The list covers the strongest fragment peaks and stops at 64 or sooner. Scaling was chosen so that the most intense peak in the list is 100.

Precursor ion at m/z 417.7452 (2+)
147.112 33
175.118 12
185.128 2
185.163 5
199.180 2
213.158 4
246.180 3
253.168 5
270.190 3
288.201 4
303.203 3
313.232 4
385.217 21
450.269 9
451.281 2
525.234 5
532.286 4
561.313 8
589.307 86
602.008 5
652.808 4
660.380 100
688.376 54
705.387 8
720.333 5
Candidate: IRDFGVK
Estimated confidence: very strong, 99%
Theoretical neutral mass: 833.4759 Da; Share of listed intensity explained: 83%; Backbone bonds with an ion: 5 of 6; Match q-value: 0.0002; Precursor neutral mass: 833.476 Da
Peaks accounted for:
147.112 33 y1
175.118 12 none
185.128 2 none
185.163 5 none
199.180 2 none
213.158 4 none
246.180 3 y2
253.168 5 none
270.190 3 b2
288.201 4 none
303.203 3 y3
313.232 4 none
385.217 21 b3
450.269 9 y4
451.281 2 none
525.234 5 none
532.286 4 b4
561.313 8 a5
589.307 86 b5
602.008 5 none
652.808 4 none
660.380 100 a6
688.376 54 b6
705.387 8 none
720.333 5 none

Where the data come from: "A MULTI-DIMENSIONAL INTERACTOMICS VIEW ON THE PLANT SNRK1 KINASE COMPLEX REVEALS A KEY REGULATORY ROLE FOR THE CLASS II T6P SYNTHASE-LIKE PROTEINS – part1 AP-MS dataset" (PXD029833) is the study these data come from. The sample comes from Arabidopsis thaliana. The proteins were cleaved with trypsin.